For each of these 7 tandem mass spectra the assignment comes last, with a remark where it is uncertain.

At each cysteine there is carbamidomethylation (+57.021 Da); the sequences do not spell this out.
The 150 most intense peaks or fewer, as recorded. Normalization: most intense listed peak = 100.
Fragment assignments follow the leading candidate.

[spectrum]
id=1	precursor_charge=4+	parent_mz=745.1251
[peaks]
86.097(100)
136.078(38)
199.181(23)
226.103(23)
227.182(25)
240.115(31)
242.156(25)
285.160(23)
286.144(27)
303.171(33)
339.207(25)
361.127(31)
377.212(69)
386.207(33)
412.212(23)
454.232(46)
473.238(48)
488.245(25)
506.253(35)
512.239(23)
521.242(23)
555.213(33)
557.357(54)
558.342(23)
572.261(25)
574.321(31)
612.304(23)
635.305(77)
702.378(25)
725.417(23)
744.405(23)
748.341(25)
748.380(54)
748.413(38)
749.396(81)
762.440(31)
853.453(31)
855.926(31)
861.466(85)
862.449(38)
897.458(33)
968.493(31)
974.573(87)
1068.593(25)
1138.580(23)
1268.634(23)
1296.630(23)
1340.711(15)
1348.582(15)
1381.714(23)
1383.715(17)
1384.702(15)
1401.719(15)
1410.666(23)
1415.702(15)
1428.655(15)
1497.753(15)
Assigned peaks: y3 +TEK (377.212), y4 +E (506.253), y5 +E (635.305), y6 +L (748.380), y7 +L (861.466), y10 +MYL (1268.634), y12 +ND (1497.753), b3 +GDL (286.144), b11 (1138.580), y4-18 (488.245), y16-17^2 (968.493), int(LQP) (339.207), int(DLQP) (454.232), int(PQLDSA) (612.304), imm(L/I) (86.097), imm(Y) (136.078)
Peptide matches:
1. GDLQPQLDSALQDVNDMYLLLEETEK (prob. 60%)
2. other (prob. 40%)

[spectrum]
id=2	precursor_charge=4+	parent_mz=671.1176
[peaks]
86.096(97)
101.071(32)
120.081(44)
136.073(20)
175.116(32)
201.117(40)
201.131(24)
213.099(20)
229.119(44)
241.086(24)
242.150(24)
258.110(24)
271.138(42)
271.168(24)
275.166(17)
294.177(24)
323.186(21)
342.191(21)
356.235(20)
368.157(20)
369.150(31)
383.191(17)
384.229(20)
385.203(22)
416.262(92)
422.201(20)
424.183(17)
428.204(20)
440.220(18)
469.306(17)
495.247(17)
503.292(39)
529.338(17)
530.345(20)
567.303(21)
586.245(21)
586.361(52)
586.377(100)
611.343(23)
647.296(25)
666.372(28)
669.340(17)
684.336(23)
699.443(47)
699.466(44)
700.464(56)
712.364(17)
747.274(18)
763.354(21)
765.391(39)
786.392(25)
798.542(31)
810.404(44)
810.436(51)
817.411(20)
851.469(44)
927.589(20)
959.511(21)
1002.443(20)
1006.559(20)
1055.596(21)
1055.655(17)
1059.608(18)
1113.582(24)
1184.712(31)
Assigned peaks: y1 +R (175.116), y4 +GAL (416.262), y5 +L (529.338), y6 +G (586.361), y7 +L (699.443), y10 +EQV (1055.596), b3 +AAQ (271.138), b4 +L (384.229), int(VAA) (242.150), imm(L/I) (86.096), imm(Q) (101.071)
Peptide matches:
1. AAQLIGTCSQNVAAIQEQVLGLGALR (prob. 90%)
Mods: only the fixed ones; Chemical formula: C114H197N35O37S; Mass error: +3.1 ppm; Matched intensity: 25%

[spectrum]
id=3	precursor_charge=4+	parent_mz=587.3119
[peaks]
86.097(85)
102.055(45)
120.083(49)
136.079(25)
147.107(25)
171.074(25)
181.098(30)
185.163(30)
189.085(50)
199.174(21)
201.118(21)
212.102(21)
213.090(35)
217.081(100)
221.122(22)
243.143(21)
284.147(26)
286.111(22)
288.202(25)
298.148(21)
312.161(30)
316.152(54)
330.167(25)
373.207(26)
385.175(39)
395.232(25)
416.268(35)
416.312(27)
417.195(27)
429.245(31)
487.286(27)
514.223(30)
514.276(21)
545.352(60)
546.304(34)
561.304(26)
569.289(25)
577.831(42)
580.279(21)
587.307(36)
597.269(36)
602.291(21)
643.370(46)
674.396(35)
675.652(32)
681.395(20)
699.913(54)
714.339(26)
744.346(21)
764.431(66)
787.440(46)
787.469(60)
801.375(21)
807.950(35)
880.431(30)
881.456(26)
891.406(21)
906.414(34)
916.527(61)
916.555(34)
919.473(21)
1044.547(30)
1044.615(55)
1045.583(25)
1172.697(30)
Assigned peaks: y4 (545.352), y5 +E (674.396), y6 +L (787.469), y7 +E (916.527), y10^2 +LQQ (643.370), y10^3 (429.245), y11^2 +L (699.913), y12^2 +E (764.431), y13^2 +S (807.950), b2 +SE (217.081), b3 +V (316.152), y8-17^2 (514.276), y9-18^2 (577.831), b3-18 (298.148), b7-18 (714.339), b8-18 (801.375), a2 (189.085), int(LSE-18) (312.161), int(LSE) (330.167), imm(L/I) (86.097)
Peptide matches:
1. SEVLSESSELLQQELEELRK (prob. 90%)
Mods: none; Chemical formula: C99H168N26O39; Mass error: +9.5 ppm; Matched intensity: 41%

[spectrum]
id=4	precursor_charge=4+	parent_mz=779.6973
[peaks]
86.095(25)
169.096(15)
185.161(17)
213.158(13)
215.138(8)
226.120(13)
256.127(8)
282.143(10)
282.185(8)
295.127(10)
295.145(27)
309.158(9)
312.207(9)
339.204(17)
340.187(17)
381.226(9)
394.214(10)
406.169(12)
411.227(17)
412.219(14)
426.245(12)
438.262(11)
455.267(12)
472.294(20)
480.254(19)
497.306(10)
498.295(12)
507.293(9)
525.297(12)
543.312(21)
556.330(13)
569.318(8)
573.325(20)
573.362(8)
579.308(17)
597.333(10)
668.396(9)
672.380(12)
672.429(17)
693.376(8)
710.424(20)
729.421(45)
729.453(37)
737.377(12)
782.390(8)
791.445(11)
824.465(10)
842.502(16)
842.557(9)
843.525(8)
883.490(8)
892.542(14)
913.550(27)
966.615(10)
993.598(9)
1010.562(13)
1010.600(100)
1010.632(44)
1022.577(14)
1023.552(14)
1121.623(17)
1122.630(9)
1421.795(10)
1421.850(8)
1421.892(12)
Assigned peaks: y4 (472.294), y5 +T (573.325), y7 +GV (729.421), y8 +L (842.502), y9 +A (913.550), y10 +P (1010.600), y15 (1421.795), b2 +VL (213.158), b6 (543.312), y4-17 (455.267), b4-18 (339.204), b6-18 (525.297), b12-18 (1121.623), a2 (185.161), int(PAG) (226.120), int(PLE) (340.187), int(PAGSV) (412.219), imm(L/I) (86.095), b12-18 M+1 (1122.630)
Peptide matches:
1. VLGSSVPLEASVLVTIEPAGSVPALGVTPTVR (prob. 90%)
Mods: none; Chemical formula: C140H239N35O44; Mass error: +1.9 ppm; Matched intensity: 42%

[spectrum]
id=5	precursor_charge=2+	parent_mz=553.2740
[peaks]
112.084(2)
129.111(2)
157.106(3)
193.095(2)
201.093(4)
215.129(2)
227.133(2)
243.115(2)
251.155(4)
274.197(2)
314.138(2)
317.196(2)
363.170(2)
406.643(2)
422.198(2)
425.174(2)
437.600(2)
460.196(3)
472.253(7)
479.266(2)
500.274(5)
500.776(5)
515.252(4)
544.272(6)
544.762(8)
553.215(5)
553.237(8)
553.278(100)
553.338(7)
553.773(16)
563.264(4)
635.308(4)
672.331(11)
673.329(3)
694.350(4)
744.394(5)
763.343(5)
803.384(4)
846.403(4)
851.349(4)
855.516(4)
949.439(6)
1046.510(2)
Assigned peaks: y5 (563.264), y7 +EA (763.343), y9 +VS (949.439), b4 (472.253), b6 +AE (672.331), b7 +M (803.384), a1 (129.111), parent-18^2 (544.272), parent-17^2 (544.762), parent^2 (553.278), b6 M+1 (673.329)
Peptide matches:
1. RVSEAEMAGR (prob. 99%)
Mods: none; Chemical formula: C43H76N16O16S; Mass error: -1.0 ppm; Matched intensity: 56%

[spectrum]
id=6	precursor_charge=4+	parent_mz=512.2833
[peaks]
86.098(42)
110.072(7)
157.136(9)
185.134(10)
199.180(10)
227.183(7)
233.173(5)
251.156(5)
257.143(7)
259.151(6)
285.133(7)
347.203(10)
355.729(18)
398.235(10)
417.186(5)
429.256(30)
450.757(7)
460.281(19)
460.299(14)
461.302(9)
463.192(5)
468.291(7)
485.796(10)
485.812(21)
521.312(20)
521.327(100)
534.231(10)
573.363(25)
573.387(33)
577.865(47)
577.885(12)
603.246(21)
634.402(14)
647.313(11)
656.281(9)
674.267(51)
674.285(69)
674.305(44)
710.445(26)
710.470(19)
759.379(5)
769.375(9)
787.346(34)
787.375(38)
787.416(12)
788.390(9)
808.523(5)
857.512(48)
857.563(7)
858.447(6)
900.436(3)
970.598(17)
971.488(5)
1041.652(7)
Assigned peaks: y4 (460.281), y5 +L (573.363), y9 (857.512), y9^2 (429.256), b17^2 (858.447), imm(L/I) (86.098), imm(H) (110.072)
Peptide matches:
1. MAKSHVFLSGMGGLGLEIAK (prob. 60%)
2. other (prob. 40%)

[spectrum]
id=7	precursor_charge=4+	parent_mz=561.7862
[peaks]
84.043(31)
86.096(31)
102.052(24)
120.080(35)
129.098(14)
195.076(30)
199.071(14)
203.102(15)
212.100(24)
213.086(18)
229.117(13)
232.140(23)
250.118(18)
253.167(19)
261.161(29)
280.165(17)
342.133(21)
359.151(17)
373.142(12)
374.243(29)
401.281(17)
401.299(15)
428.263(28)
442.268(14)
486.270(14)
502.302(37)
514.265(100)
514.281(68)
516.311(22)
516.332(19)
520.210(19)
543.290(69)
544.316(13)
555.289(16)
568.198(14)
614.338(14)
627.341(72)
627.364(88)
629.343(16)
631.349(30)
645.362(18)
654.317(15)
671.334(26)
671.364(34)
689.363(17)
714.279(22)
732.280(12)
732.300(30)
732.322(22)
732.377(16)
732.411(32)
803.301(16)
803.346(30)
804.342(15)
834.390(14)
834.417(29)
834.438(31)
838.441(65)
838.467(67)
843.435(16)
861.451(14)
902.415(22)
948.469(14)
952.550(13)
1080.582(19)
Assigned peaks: y2 +NK (261.161), y3 +I (374.243), y4 +Q (502.302), y5 +E (631.349), y6 +T (732.377), y7 +E (861.451), b4 (514.265), b5 +L (627.341), b7 +PN (838.441), b9 +LE (1080.582), y7-18 (843.435), b2-17 (253.167), a4 (486.270), imm(L/I) (86.096)
Peptide matches:
1. IREDLPNLESSEETEQINK (prob. 90%)
Mods: none; Chemical formula: C93H154N26O38; Mass error: +10.7 ppm; Matched intensity: 28%

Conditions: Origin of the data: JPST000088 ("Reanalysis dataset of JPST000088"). This sample is of Homo sapiens origin. Digestion protease: trypsin. Instrument for these spectra: TripleTOF 5600.